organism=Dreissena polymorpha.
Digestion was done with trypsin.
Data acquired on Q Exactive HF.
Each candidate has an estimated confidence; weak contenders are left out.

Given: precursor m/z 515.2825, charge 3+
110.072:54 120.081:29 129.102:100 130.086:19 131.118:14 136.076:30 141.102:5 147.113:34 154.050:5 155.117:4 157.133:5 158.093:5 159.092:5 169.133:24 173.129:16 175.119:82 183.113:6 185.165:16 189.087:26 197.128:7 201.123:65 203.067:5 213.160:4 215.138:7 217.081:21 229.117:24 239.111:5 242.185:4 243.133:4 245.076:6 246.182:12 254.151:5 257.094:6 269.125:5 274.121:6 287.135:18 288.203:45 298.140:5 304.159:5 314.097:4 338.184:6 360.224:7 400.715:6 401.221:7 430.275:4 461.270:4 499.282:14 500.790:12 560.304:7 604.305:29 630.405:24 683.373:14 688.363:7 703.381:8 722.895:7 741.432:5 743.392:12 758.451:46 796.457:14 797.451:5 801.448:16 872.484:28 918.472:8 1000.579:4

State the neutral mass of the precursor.
Taking the proton mass 1.00728 off the m/z and then multiplying by 3 gives 1542.826 Da.

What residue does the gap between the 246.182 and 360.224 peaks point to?
The step is 114.042; asparagine (N) has residue mass 114.043 and matches it.

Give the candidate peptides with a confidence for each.
VEDSLKAIQAENVK
Assignment confidence: high

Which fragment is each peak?
147.113 -> y1+, 246.182 -> y2+, 360.224 -> y3+, 560.304 -> y5+, 688.363 -> y6+, 801.448 -> y7+, 872.484 -> y8+, 1000.579 -> y9+, 500.790 -> y9++, 229.117 -> b2+, 743.392 -> b7+, 129.102 -> y1-H2O+, 130.086 -> y1-NH3+, 201.123 -> a2+

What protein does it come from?
Uncharacterized protein (DPMN_144261, A0A9D4GIL1), residues 61 to 74.

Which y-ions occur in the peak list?
y1, y2, y3, y5, y6, y7, y8 and y9.

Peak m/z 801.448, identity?
m/z 801.448 is assigned as y7+, that is, the last 7 residues (IQAENVK), charge 1+.

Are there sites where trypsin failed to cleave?
Yes, 1; the enzyme did not cut after K6.